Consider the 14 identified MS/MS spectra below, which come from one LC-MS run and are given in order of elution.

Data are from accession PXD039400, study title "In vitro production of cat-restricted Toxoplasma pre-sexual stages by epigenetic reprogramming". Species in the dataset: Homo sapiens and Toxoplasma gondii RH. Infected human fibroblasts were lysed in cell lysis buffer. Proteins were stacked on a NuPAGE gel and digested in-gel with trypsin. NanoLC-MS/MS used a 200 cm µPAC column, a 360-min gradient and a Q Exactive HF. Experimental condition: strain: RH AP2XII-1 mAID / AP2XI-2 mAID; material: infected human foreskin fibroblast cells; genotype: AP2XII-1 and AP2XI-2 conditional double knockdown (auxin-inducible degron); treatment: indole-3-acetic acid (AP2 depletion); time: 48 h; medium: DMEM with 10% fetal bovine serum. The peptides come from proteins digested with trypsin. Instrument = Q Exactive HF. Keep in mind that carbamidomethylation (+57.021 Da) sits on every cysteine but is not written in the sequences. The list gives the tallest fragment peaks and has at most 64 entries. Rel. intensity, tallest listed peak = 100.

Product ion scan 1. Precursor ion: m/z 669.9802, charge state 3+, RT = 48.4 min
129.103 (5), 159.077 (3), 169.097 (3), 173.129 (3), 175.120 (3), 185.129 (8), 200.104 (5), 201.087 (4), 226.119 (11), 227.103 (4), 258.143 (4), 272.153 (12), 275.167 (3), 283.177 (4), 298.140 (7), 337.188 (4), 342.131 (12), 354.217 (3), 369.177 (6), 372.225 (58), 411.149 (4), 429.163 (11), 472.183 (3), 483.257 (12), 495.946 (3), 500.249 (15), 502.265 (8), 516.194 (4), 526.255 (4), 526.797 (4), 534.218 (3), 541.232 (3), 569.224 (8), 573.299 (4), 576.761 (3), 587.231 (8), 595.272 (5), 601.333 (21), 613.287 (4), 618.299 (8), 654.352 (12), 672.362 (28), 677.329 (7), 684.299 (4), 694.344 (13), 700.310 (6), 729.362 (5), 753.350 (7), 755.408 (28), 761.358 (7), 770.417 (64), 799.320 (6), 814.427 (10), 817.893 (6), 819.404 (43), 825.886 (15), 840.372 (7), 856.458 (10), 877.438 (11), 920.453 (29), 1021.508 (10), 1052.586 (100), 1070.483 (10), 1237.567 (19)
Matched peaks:
| m/z | ion |
|---|---|
| 372.225 | y3 |
| 819.404 | y7 |
| 920.453 | y8 |
| 755.408 | y7-64 |
| 672.362 | y6 |
| 601.333 | y5 |
| 1237.567 | y11 |
| 483.257 | y4-17 |
| 342.131 | internal PED |
| 654.352 | y6-18 |
| 429.163 | internal SPED |
| 1070.483 | b11-18 |
| 1021.508 | y9 |
| 856.458 | y8-64 |
| 185.129 | b2 |
| 587.231 | internal PEDSAS |
| 753.350 | b8-18 |
| 840.372 | b9-18 |
| 700.310 | b7 |
| 129.103 | y1-18 |
| 595.272 | b6-18 |
| 613.287 | b6 |
| 258.143 | y2-17 |
| 275.167 | y2 |
First choice: LASPEDSASETTM[Oxidation]ATQPQK [0.99]

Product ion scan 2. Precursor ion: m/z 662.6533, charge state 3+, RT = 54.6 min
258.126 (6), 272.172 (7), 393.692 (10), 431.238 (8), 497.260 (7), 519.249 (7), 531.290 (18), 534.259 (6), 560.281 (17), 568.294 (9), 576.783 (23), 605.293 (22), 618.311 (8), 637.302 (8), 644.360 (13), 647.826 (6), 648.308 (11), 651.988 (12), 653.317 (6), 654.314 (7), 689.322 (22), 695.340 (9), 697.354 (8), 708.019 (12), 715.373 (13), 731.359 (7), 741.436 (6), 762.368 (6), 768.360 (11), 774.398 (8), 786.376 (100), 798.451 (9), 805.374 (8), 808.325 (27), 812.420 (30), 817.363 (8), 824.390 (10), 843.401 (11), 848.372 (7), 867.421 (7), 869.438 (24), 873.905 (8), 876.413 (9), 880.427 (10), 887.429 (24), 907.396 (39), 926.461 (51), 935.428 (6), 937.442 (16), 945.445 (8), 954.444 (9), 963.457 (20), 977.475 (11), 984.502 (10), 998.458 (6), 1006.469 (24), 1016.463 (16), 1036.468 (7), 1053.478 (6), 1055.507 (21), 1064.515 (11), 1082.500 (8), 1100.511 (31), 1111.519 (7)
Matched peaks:
| m/z | ion |
|---|---|
| 786.376 | y7 |
| 887.429 | y8 |
| 689.322 | y6 |
| 560.281 | y5 |
| 1016.463 | y9 |
| 768.360 | y7-18 |
| 393.692 | y7^2 |
| 1082.500 | b10-17 |
| 431.238 | y4 |
| 998.458 | y9-18 |
First choice: LLNATAEEQETPEEAANR [0.90]

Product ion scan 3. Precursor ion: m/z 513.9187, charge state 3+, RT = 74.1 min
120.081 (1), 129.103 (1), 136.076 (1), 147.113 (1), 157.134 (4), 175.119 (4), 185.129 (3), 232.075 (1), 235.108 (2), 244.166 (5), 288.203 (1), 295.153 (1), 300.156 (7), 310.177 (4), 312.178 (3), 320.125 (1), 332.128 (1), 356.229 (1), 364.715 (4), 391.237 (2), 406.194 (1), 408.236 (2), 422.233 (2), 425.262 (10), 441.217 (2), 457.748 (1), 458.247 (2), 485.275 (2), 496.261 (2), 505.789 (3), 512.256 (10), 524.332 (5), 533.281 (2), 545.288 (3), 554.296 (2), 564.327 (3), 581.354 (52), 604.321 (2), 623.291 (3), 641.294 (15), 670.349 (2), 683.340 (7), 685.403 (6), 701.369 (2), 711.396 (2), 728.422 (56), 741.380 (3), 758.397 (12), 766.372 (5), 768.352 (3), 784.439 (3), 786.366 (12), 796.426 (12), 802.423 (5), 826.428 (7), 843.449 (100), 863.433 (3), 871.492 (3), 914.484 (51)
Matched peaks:
| m/z | ion |
|---|---|
| 641.294 | y5 |
| 786.366 | b7 |
| 512.256 | y4 |
| 310.177 | y2 |
| 768.352 | b7-18 |
| 623.291 | y5-18 |
| 441.217 | y3 |
| 485.275 | b4 |
| 136.076 | imm(Y) |
| 147.113 | y1 |
| 356.229 | b3 |
| 129.103 | y1-18 |
First choice: NKIEADDIEAMYK [0.90]

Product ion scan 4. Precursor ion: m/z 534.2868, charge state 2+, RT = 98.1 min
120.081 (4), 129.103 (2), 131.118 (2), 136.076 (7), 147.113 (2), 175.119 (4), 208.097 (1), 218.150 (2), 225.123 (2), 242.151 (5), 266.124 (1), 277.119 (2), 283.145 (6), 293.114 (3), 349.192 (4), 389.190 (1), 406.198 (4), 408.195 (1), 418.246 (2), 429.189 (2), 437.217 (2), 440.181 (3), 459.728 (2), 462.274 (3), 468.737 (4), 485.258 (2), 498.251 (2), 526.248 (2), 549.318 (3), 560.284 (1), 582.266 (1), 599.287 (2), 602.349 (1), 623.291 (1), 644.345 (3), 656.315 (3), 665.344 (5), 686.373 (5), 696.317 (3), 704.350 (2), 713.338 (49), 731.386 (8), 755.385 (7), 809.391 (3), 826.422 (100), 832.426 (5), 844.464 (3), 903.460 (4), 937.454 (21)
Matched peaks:
| m/z | ion |
|---|---|
| 826.422 | y7 |
| 713.338 | y6 |
| 937.454 | y8-17 |
| 136.076 | imm(Y) |
| 242.151 | b2 |
| 120.081 | imm(F) |
| 175.119 | y1 |
| 656.315 | y5 |
| 696.317 | y6-17 |
| 809.391 | y7-17 |
| 225.123 | b2-17 |
| 582.266 | y4-17 |
First choice: LQLGGNYFR [0.99]
Likely co-fragmented peptide: AHGYPPQNAFQTLGSHEFK (4+, m/z 533.01): y1 147.113, b3 266.124, b4 429.189, y4 560.284, b6 623.291

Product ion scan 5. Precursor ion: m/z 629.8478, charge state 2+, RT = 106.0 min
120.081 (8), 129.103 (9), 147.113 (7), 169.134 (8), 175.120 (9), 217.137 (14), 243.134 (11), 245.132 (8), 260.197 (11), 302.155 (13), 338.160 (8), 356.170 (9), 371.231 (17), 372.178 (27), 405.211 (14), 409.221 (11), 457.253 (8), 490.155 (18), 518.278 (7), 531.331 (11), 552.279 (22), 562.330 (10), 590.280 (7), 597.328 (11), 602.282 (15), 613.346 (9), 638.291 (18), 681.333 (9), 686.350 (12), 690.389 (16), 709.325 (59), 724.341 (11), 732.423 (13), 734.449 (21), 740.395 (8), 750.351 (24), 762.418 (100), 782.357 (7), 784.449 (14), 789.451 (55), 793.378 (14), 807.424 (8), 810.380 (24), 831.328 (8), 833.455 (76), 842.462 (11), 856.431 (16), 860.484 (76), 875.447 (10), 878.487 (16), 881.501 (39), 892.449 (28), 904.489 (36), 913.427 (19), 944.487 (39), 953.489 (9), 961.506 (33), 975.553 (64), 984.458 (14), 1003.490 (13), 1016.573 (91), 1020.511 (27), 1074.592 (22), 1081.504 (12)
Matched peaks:
| m/z | ion |
|---|---|
| 762.418 | y8 |
| 833.455 | y9 |
| 944.487 | y10-17 |
| 961.506 | y10 |
| 552.279 | y6 |
| 1074.592 | y11 |
| 690.389 | b7-17 |
| 405.211 | y5 |
| 129.103 | y1-18 |
| 120.081 | imm(F) |
| 147.113 | y1 |
First choice: SPLQAPLFGGGSK [0.99]

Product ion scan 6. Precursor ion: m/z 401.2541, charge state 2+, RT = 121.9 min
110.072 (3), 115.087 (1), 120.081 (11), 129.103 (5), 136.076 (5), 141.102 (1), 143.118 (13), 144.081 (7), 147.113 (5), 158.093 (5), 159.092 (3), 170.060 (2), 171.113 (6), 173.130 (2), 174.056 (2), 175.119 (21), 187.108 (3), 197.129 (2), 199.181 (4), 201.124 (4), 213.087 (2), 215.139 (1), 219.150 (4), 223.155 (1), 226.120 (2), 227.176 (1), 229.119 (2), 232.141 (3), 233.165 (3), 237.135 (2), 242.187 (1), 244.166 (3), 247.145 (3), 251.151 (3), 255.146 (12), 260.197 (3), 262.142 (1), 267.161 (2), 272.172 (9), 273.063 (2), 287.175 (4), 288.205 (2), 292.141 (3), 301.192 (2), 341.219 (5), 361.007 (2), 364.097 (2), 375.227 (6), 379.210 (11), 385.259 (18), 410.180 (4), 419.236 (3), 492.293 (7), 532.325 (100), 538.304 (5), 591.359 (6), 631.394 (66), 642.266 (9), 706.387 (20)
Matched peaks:
| m/z | ion |
|---|---|
| 532.325 | y4 |
| 631.394 | y5 |
| 175.119 | y1 |
| 385.259 | y3 |
| 143.118 | a2 |
| 255.146 | y2-17 |
| 120.081 | imm(F) |
| 272.172 | y2 |
| 171.113 | b2 |
| 158.093 | y1-17 |
| 219.150 | internal VF-28 |
| 247.145 | internal VF |
| 242.187 | a3 |
First choice: GLVFLPR [0.98]

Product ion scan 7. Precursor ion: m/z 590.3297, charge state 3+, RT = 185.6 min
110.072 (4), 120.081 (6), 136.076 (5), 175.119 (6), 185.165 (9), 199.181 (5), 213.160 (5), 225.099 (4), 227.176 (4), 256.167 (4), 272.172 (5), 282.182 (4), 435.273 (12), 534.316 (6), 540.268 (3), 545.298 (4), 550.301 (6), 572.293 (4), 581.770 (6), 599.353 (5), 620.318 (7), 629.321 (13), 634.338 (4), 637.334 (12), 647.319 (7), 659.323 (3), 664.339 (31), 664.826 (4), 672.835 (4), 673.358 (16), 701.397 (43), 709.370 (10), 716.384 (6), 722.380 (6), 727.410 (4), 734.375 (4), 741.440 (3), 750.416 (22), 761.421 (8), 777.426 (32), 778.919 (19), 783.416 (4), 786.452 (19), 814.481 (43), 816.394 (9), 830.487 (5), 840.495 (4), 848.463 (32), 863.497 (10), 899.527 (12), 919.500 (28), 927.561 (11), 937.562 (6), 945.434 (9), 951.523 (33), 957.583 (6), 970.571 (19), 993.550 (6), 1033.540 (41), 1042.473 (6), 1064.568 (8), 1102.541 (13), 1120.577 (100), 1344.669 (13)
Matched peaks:
| m/z | ion |
|---|---|
| 1120.577 | y10 |
| 1033.540 | y9 |
| 848.463 | y7 |
| 777.426 | y6 |
| 664.339 | y5 |
| 919.500 | y8 |
| 778.919 | y14^2 |
| 629.321 | y11^2 |
| 1344.669 | y12 |
| 435.273 | y3 |
| 185.165 | a2 |
| 620.318 | y11-18^2 |
| 647.319 | y5-17 |
| 120.081 | imm(F) |
| 175.119 | y1 |
| 550.301 | y4 |
| 213.160 | b2 |
| 199.181 | internal LL-28 |
| 256.167 | internal AAL |
| 672.835 | y12^2 |
| 110.072 | imm(H) |
| 225.099 | internal SH |
| 227.176 | internal LL |
First choice: VLLVSHSNAALNDLFR [0.99]

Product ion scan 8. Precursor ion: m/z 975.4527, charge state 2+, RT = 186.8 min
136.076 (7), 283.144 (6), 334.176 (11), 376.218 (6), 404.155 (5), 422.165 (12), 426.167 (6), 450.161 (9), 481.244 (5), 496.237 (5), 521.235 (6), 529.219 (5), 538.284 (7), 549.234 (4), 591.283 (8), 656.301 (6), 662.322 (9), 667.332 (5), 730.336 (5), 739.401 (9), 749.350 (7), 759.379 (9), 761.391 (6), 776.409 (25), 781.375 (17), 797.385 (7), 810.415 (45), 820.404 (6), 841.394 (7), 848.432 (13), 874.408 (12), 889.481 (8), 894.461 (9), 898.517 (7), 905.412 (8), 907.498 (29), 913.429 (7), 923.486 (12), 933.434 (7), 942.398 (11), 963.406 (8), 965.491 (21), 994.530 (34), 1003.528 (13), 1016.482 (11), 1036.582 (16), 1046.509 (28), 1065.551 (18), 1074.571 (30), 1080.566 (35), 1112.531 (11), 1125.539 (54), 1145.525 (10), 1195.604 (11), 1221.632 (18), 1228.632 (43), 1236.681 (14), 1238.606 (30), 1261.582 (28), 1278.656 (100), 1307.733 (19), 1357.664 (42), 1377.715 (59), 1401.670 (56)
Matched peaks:
| m/z | ion |
|---|---|
| 1401.670 | y11 |
| 1125.539 | y9 |
| 1238.606 | y10 |
| 965.491 | y8 |
| 781.375 | y6 |
| 422.165 | a5 |
| 450.161 | b5 |
| 894.461 | y7 |
| 136.076 | imm(Y) |
| 538.284 | y4 |
| 521.235 | a6 |
| 667.332 | y5 |
| 549.234 | b6 |
First choice: DGGGYVYICALNEYDIK [0.99]

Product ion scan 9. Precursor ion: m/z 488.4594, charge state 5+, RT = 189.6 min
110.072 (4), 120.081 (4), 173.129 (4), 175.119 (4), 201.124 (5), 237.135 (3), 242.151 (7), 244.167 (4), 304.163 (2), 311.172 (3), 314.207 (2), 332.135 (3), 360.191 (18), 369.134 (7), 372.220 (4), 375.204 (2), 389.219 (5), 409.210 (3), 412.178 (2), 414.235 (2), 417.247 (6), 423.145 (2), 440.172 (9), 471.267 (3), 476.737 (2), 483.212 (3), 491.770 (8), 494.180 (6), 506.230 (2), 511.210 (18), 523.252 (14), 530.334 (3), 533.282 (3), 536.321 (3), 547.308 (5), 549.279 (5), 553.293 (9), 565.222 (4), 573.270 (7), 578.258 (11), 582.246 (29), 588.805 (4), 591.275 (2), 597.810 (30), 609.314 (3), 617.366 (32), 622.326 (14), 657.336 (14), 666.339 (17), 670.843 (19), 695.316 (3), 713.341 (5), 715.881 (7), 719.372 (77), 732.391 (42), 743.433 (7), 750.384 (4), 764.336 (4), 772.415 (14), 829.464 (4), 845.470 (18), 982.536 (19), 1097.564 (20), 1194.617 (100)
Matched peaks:
| m/z | ion |
|---|---|
| 1194.617 | y10 |
| 732.391 | y6 |
| 617.366 | y5 |
| 597.810 | y10^2 |
| 582.246 | b6 |
| 1097.564 | y9 |
| 982.536 | y8 |
| 845.470 | y7 |
| 511.210 | b5 |
| 666.339 | y11^2 |
| 772.415 | y13^2 |
| 657.336 | y11-18^2 |
| 578.258 | internal PDHLD |
| 440.172 | b4 |
| 491.770 | y8^2 |
| 369.134 | b3 |
| 715.881 | y12^2 |
| 417.247 | y3 |
| 549.279 | y9^2 |
| 201.124 | internal LS |
| 175.119 | y1 |
| 110.072 | imm(H) |
| 173.129 | internal LS-28 |
| 588.805 | y10-18^2 |
| 530.334 | y4 |
| 483.212 | a5 |
| 237.135 | internal VH |
| 314.207 | internal LSL |
| 304.163 | y2 |
| 412.178 | a4 |
| 414.235 | y7-18^2 |
First choice: CAHAAALSLIVHPDHLDSLIER [0.99]

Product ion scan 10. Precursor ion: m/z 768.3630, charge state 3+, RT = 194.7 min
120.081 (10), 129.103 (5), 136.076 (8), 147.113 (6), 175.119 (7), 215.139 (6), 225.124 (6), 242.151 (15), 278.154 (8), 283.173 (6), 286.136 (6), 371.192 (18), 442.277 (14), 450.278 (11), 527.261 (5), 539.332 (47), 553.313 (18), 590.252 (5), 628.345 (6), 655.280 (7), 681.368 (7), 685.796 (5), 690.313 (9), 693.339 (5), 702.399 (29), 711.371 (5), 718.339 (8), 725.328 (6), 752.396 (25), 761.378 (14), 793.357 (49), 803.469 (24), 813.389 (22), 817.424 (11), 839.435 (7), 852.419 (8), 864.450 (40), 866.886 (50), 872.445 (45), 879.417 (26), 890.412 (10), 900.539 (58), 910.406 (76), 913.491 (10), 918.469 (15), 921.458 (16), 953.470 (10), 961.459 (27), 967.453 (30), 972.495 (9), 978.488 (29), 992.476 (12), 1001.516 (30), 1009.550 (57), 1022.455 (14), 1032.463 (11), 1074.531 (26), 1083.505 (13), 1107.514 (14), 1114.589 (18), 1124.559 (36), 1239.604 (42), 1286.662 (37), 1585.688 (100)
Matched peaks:
| m/z | ion |
|---|---|
| 1585.688 | y13 |
| 910.406 | y15^2 |
| 1009.550 | y8 |
| 866.886 | y14^2 |
| 793.357 | y13^2 |
| 1239.604 | y10 |
| 1124.559 | y9 |
| 371.192 | b3 |
| 242.151 | b2 |
| 1022.455 | y17-18^2 |
| 120.081 | imm(F) |
| 136.076 | imm(Y) |
| 278.154 | y2 |
| 839.435 | y6 |
| 225.124 | b2-17 |
| 147.113 | y1 |
| 129.103 | y1-18 |
First choice: LQEISFGCEDDGLREYLMK [0.99]

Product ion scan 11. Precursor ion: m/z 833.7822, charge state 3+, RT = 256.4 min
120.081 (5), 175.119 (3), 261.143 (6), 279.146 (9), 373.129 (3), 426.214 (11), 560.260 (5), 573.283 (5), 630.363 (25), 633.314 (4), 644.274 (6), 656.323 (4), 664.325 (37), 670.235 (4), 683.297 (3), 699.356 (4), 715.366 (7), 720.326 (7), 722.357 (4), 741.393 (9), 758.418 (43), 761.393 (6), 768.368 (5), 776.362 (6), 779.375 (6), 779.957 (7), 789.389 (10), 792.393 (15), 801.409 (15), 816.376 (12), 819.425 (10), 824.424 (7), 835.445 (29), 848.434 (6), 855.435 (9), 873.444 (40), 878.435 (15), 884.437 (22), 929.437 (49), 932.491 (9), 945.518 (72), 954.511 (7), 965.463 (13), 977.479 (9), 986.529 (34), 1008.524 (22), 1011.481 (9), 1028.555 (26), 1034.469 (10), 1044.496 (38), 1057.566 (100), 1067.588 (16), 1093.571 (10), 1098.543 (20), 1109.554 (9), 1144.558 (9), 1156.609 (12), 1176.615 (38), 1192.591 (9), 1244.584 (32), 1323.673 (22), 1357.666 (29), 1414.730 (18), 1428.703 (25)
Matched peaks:
| m/z | ion |
|---|---|
| 1057.566 | y10 |
| 758.418 | y7 |
| 873.444 | b9 |
| 986.529 | y9 |
| 630.363 | y6 |
| 1414.730 | y14 |
| 1067.588 | b11-18 |
| 741.393 | y7-17 |
| 855.435 | b9-18 |
| 954.511 | b10-18 |
| 699.356 | y14-17^2 |
| 175.119 | y1 |
First choice: QVAVSMVSAVLGSNVALDQPSALSR [0.90]

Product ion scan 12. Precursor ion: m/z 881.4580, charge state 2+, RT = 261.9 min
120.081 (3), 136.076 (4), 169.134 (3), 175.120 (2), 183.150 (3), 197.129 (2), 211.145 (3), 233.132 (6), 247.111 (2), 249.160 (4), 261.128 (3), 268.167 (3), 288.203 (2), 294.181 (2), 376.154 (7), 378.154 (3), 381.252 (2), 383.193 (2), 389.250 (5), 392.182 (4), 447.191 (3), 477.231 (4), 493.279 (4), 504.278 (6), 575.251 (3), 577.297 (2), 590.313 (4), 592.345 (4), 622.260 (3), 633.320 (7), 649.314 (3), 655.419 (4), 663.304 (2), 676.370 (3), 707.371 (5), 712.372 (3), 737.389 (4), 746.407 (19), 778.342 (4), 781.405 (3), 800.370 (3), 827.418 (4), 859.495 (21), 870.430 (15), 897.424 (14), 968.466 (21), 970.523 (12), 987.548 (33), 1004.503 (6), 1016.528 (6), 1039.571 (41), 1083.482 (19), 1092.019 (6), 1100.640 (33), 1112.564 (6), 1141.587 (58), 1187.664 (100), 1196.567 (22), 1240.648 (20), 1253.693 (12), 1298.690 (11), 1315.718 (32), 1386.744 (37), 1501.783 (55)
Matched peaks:
| m/z | ion |
|---|---|
| 1187.664 | y10 |
| 1501.783 | y13 |
| 1386.744 | y12 |
| 1100.640 | y9 |
| 987.548 | y8 |
| 1315.718 | y11 |
| 859.495 | y7 |
| 746.407 | y6 |
| 970.523 | y8-17 |
| 1298.690 | y11-17 |
| 633.320 | y5 |
| 376.154 | b3 |
| 1112.564 | b10-17 |
| 233.132 | a2 |
| 504.278 | y4 |
| 389.250 | y3 |
| 261.128 | b2 |
| 447.191 | b4 |
| 575.251 | b5 |
| 175.120 | y1 |
| 383.193 | b4-64 |
| 197.129 | b2-64 |
First choice: M[Oxidation]IDAQSLQLLEDLTR [0.99]

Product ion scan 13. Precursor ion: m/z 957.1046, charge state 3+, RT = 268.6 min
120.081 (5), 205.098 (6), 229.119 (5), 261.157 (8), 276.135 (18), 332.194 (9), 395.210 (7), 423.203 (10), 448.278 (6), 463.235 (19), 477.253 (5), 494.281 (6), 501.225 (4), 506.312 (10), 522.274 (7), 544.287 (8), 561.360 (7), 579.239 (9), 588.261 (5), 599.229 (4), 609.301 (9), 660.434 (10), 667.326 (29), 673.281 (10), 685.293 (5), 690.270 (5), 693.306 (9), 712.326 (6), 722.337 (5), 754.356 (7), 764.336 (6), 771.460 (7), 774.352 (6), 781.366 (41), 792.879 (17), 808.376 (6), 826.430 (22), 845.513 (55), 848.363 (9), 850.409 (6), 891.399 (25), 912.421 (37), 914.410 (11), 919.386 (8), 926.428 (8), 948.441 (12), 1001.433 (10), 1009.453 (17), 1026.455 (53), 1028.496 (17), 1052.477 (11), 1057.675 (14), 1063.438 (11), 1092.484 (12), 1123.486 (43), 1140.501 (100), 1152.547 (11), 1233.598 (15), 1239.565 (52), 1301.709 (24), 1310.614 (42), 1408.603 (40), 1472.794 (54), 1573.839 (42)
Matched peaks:
| m/z | ion |
|---|---|
| 1140.501 | y11 |
| 1026.455 | y10 |
| 1239.565 | y12 |
| 1310.614 | y13 |
| 781.366 | y8 |
| 667.326 | y7 |
| 463.235 | y5 |
| 276.135 | b3 |
| 423.203 | b4 |
| 1001.433 | b9 |
| 332.194 | y4 |
| 609.301 | b6 |
| 926.428 | y19-17^2 |
| 261.157 | y3 |
| 522.274 | b5 |
| 754.356 | b7-18 |
| 395.210 | a4 |
| 205.098 | b2 |
| 764.336 | y8-17 |
| 494.281 | a5 |
| 120.081 | imm(F) |
| 229.119 | internal VE |
First choice: GFAFVSYDNVESAATAVNNMNGFMAGGK [0.99]

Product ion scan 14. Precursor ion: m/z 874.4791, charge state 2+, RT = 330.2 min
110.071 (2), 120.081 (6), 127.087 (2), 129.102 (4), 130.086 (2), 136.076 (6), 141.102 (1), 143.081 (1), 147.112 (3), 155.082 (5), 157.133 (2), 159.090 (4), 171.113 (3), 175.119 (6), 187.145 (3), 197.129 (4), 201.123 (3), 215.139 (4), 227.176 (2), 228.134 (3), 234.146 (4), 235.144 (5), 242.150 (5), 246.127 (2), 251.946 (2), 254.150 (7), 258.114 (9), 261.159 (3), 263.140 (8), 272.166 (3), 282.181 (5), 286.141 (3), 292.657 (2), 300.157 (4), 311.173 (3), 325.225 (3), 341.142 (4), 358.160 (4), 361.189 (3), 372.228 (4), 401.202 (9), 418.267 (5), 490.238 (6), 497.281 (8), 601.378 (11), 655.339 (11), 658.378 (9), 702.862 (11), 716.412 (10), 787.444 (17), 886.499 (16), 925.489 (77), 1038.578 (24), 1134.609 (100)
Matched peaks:
| m/z | ion |
|---|---|
| 925.489 | y9 |
| 1038.578 | y10 |
| 254.150 | b3 |
| 120.081 | imm(F) |
| 155.082 | b2 |
| 418.267 | y4 |
| 234.146 | y2 |
| 129.102 | y1-18 |
| 358.160 | internal DEL |
| 147.112 | y1 |
| 130.086 | y1-17 |
| 127.087 | a2 |
First choice: GPVVDELISSVSFLASK [0.90]